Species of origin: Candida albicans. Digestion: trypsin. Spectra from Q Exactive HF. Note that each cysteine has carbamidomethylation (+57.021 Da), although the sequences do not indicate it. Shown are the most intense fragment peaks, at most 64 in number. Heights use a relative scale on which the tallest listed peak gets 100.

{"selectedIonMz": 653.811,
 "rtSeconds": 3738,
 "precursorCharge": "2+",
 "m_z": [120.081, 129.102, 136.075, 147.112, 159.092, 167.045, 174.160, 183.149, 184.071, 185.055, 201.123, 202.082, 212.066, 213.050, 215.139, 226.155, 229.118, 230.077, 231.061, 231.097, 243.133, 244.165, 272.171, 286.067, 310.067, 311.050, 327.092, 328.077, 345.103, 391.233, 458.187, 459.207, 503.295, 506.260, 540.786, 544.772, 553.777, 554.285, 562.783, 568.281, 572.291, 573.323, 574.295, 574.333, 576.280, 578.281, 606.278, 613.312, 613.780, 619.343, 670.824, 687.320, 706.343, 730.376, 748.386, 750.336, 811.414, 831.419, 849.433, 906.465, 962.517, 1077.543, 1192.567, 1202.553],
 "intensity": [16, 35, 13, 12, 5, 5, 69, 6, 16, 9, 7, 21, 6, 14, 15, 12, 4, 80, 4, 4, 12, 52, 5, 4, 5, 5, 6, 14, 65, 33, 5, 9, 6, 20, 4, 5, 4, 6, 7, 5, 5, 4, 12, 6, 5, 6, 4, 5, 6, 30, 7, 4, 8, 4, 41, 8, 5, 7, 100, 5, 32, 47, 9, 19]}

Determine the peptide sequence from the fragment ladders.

A precursor at m/z 653.811 with charge 2+ means a neutral mass of 1305.607 Da.

Beginning at water plus a proton (19.018), read the y ions from the C-terminus:
y1 147.112: +128.094 = K
y2 244.165: +97.053 = P
y3 391.233: +147.068 = F
y4 506.260: +115.027 = D
y5 619.343: +113.083 = L/I
y6 748.386: +129.043 = E
y7 849.433: +101.047 = T
y8 962.517: +113.084 = L/I
y9 1077.543: +115.026 = D
y10 1192.567: +115.024 = D
Subtracting the last y ion from MH+: 114.05 = N

With a proton (1.007) as the starting point, the b ladder from the N-terminus reads:
b2 230.077: +229.070 = a gap, perhaps D + N
b3 345.103: +115.026 = D
b4 458.187: +113.084 = L/I

The peptide assignment is NDDLTELDFPK, for which the calculated mass is 1305.609 Da. Caveat: nothing in these steps tells L from I.

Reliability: 0.99
Marked peaks: 120.08 [F immonium], 129.10 [y1-H2O], 147.11 [y1], 201.12 [int. DL-CO], 202.08 [a2], 212.07 [b2-H2O], 213.05 [b2-NH3], 215.14 [int. LT], 226.16 [y2-H2O], 229.12 [int. DL], 230.08 [b2], 231.06 [int. DD], 231.10 [int. TE], 243.13 [int. EL], 244.17 [y2], 327.09 [b3-H2O], 328.08 [b3-NH3], 345.10 [b3], 391.23 [y3], 458.19 [b4], 459.21 [int. DLTE], 506.26 [y4], 619.34 [y5], 730.38 [y6-H2O], 748.39 [y6], 831.42 [y7-H2O], 849.43 [y7], 962.52 [y8], 1077.54 [y9], 1192.57 [y10]